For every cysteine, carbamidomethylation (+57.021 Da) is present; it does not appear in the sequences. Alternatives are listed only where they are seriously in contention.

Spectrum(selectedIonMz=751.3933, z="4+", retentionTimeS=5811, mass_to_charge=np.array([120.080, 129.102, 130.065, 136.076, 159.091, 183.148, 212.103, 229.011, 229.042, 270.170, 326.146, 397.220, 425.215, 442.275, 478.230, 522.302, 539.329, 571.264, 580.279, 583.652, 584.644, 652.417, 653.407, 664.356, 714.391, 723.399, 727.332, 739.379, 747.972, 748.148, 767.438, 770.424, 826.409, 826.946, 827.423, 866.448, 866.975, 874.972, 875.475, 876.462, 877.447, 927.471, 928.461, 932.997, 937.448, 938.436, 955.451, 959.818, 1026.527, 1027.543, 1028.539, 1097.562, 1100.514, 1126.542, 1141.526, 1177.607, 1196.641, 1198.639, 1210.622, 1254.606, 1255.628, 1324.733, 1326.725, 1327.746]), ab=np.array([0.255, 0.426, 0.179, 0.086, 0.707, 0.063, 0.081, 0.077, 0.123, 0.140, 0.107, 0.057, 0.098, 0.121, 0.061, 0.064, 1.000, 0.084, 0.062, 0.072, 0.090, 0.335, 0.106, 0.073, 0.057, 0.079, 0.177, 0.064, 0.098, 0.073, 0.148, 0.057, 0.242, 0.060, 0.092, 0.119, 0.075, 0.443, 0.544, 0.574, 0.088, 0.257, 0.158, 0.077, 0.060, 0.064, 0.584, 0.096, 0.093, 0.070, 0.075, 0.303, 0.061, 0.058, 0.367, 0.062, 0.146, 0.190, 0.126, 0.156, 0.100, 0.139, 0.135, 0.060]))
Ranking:
1) KNSSYFVEWIPNNVKVAVCDIPPRGL: very strong
PTMs: only the fixed ones
Molecular formula: C137H212N36O38S
Share of listed intensity explained: 66%
Bond coverage: 15 of 25
Peak assignments: 120.080 imm(F) | 136.076 imm(Y) | 159.091 imm(W) | 212.103 int. PN | 270.170 y5++ | 326.146 int. PNN | 397.220 int. WIP | 425.215 int. PNNV | 442.275 y4+ | 478.230 b8++ | 522.302 y5-NH3+ | 539.329 y5+ | 571.264 b9++ | 580.279 b5+ | 583.652 y16+++ | 652.417 y6+ | 727.332 b6+ | 767.438 y7+ | 826.409 b7+ | 866.448 y16-NH3++ | 874.972 y16++ | 875.475 y16++ 13C | 927.471 y8+ | 937.448 b8-H2O+ | 938.436 b8-NH3+ | 955.451 b8+ | 1026.527 y9+ | 1097.562 y10+ | 1141.526 b9+ | 1196.641 y11+ | 1254.606 b10+ | 1324.733 y12+

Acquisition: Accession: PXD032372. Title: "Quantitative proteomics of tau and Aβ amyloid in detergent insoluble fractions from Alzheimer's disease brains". Organism of origin: Homo sapiens. Experimental condition: material: frontal cortex; clinical group: Alzheimer's disease. For digestion, Lys-N was used. Acquisition details: instrument Orbitrap Eclipse, fragmentation HCD.